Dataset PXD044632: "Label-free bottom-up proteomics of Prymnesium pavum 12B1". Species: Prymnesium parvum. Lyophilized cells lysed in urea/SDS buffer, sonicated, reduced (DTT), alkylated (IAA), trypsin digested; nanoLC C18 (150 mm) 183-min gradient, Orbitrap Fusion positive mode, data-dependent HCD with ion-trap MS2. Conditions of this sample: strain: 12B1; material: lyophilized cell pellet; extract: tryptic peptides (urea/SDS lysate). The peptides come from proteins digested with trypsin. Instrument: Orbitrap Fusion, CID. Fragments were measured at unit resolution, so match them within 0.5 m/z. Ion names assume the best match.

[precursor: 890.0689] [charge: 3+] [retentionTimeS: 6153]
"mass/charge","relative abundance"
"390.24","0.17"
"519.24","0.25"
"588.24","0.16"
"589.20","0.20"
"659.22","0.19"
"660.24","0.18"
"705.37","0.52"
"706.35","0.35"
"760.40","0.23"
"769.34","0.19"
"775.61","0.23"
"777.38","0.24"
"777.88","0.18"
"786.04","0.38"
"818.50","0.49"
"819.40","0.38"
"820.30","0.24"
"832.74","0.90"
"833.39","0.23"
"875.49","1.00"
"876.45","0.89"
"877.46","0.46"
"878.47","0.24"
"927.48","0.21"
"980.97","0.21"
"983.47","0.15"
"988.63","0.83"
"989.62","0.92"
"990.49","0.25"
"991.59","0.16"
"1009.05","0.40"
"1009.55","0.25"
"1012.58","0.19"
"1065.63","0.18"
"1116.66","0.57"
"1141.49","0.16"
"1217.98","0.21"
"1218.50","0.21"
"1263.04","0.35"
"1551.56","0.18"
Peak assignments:
ion	m/z
y4	390.24
y5 +E	519.24
y7 +DA	705.37
y8 +L	818.50
y9 +G	875.49
y10 +I	988.63
b6	588.24
b7 +A	659.22
b17-H2O++	775.61
a9	833.39
Likeliest peptide: GEAMQAASDASDSGMASIIGLDAETAAK 90%
Mods: none
Error: -5.8 ppm
Bond coverage: 8 of 27
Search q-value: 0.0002
Observed mass: 2667.185 Da